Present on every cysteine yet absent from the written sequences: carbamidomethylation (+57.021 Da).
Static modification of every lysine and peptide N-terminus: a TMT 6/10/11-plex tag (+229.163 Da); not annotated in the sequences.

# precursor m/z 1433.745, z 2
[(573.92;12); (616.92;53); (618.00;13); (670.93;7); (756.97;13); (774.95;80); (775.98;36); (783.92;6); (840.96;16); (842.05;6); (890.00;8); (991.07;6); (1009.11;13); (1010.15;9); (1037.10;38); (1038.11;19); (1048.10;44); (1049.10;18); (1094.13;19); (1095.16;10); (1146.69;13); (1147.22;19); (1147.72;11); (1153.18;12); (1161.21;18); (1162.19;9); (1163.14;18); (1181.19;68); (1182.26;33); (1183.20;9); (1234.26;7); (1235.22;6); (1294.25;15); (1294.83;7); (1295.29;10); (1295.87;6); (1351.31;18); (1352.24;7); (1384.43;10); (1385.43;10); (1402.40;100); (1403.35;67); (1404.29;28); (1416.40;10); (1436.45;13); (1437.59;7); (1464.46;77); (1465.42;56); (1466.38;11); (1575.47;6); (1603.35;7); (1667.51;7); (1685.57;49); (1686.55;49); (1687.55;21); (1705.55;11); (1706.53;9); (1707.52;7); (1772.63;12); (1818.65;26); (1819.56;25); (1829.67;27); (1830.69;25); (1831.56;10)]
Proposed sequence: GETGPP(ox)GPVGSP(ox)GLP(ox)GAIGTDGTP(ox)GAK - fair
Neutral mass: 2865.475 Da
Identified fragments:
  573.92 b4
  616.92 y4
  618.00 y4 iso1
  670.93 b5
  774.95 y6
  775.98 y6 iso1
  783.92 b6
  840.96 b7
  842.05 b7 iso1
  890.00 y7
  991.07 y8
  1009.11 a9
  1037.10 b9
  1038.11 b9 iso1
  1048.10 y9
  1049.10 y9 iso1
  1094.13 b10
  1095.16 b10 iso1
  1146.69 y23 2+
  1153.18 a11
  1161.21 y10
  1162.19 y10 iso1
  1163.14 b11-H2O
  1181.19 b11
  1182.26 b11 iso1
  1294.25 b12
  1351.31 b13
  1352.24 b13 iso1
  1384.43 y13-H2O
  1385.43 y13-H2O iso1
  1402.40 y13
  1403.35 y13 iso1
  1464.46 b14
  1465.42 b14 iso1
  1667.51 y16-H2O
  1685.57 y16
  1686.55 y16 iso1
  1705.55 b17
  1706.53 b17 iso1
  1772.63 y17
  1818.65 b18
  1819.56 b18 iso1
  1829.67 y18
  1830.69 y18 iso1

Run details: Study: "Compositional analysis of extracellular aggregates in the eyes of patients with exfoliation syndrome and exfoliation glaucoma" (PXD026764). Sample from Homo sapiens. The sample: material: lens capsule; fraction: 17% acetonitrile elution step. Digestion was done with trypsin. Fragment spectra were generated by CID and measured on Orbitrap Fusion. MS2 resolution: low (0.5 m/z tolerance).